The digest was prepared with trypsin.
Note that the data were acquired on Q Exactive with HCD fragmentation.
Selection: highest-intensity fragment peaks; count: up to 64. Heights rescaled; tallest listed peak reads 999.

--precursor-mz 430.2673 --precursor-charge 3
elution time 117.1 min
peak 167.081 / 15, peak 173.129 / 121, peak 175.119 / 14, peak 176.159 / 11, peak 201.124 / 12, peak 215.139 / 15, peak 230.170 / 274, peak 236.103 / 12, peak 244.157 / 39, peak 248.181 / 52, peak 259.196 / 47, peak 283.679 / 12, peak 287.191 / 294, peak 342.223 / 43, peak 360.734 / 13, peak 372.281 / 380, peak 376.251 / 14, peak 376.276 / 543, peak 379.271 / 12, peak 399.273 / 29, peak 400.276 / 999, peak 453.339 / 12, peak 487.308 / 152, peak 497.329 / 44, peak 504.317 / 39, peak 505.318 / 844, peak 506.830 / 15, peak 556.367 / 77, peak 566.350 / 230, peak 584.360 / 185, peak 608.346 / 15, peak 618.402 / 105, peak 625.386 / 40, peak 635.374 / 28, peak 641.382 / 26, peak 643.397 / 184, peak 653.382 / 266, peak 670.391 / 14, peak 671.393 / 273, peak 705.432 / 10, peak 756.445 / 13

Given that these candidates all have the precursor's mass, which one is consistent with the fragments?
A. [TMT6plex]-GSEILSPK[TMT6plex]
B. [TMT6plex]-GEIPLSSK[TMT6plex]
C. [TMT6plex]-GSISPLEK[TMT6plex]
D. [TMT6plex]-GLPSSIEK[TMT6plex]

D
Matched b and y fragment ions: 2 for A, 2 for B, 6 for C and 9 for D.

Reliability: very strong, 99%
Annotation: y1 at 376.28 | y2 at 505.32 | y3 at 618.40 | y4 at 705.43 | b1 at 287.19 | b2 at 400.28 | b3 at 497.33 | b4 at 584.36 | b5 at 671.39 | y2-H2O at 487.31 | y2-H2O++ at 244.16 | b4-H2O at 566.35 | b5-H2O at 653.38 | a1 at 259.20 | a2 at 372.28 | a4 at 556.37 | a5 at 643.40 | int. SI-CO at 173.13 | int. SI at 201.12 | tag ion at 230.17